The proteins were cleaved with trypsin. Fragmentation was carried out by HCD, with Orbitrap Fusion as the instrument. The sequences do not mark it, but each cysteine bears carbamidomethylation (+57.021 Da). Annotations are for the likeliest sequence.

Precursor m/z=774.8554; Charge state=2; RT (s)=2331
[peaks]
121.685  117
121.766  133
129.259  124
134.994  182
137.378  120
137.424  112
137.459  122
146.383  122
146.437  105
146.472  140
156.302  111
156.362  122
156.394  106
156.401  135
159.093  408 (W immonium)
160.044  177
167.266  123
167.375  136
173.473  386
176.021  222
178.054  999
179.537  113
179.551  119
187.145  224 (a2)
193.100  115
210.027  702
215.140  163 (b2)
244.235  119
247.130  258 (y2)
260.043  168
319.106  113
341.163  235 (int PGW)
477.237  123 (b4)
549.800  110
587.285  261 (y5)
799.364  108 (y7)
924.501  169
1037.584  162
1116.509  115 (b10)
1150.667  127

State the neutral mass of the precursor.
1547.696 Da [(m/z − 1.00728) × 2].

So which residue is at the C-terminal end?
It is aspartate (D).

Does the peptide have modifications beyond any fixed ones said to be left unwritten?
None to report.

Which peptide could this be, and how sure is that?
TIFDLCPDPGWLD [0.99]

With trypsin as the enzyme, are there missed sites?
Missed sites: 0.

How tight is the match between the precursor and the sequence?
The calculated value is m/z 774.8556, and the resulting error is -0.2 ppm.

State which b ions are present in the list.
b2, b4 and b10.

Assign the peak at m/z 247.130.
It is y2 at m/z 247.130: the last 2 residues (LD), charge 1+.